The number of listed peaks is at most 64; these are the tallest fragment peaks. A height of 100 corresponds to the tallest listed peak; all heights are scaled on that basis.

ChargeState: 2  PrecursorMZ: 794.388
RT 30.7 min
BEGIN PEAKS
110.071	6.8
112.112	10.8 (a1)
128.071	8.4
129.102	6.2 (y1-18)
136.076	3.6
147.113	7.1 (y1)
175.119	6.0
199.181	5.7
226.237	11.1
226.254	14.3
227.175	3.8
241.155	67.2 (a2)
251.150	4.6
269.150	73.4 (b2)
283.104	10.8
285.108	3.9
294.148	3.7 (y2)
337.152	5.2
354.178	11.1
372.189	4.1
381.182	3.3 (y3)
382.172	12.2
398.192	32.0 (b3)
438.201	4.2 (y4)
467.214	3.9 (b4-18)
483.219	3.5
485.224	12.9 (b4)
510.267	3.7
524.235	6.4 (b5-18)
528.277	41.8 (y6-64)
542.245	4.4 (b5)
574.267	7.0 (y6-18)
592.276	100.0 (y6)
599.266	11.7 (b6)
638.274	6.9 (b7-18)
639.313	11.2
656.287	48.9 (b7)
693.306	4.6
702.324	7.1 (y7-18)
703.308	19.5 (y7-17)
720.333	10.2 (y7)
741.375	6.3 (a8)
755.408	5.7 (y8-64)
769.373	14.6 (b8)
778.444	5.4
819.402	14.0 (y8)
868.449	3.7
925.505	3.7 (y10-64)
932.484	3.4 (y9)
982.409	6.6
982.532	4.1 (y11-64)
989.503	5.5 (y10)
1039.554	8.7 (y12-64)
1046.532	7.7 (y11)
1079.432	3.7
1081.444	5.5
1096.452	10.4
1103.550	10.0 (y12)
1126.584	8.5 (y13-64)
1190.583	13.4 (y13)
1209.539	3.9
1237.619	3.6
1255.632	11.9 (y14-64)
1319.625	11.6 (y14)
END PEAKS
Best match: [Delta:H(2)C(2)]-LEESGGGLVQPGGSM[Oxidation]K - high
PTMs: an acetaldehyde adduct on the N-terminus and oxidation on M15
Calculated mass: 1586.7610 Da
Precursor neutral mass: 1586.761 Da
Residues whose order the peaks leave open: L1-E2, P11-G12

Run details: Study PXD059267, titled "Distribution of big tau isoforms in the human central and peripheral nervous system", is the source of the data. Material from Homo sapiens was analysed. Sample conditions: material: spinal cord. Proteins were subjected to digestion with trypsin. Setup: Orbitrap Exploris 480, HCD.